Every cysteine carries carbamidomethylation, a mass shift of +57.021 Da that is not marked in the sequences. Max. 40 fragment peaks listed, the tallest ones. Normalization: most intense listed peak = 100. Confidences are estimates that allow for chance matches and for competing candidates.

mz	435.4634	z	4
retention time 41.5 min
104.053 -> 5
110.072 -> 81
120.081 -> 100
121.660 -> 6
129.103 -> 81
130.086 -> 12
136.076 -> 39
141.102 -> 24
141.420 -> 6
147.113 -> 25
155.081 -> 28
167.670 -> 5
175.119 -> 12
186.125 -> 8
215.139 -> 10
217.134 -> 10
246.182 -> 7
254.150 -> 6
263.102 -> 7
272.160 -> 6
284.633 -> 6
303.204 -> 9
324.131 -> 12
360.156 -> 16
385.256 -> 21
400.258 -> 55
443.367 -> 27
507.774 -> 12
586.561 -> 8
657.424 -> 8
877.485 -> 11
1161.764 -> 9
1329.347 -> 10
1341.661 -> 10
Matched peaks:
120.081 → imm F
110.072 → imm H
129.103 → y1-H2O
400.258 → y4
136.076 → imm Y
155.081 → int(PG)
147.113 → y1
141.102 → a2
360.156 → int(PFD)
130.086 → y1-NH3
324.131 → int(HAD)
507.774 → y9²⁺
877.485 → y8
303.204 → y3
246.182 → y2
263.102 → int(FD)
254.150 → int(PGV)
104.053 → imm M
Likeliest peptide: APFDMYHADYKPGVK
Conf.: fair
Close rivals: APFDM[Oxidation]FHADYKPGVK (speculative)

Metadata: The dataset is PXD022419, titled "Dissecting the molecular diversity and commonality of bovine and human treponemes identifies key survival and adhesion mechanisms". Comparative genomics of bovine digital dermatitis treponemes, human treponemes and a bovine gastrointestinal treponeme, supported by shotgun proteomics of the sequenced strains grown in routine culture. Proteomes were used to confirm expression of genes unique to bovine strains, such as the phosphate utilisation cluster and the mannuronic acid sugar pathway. Sample details: material: cell pellet. Proteins were cut into peptides with trypsin. Acquisition was done on Q Exactive.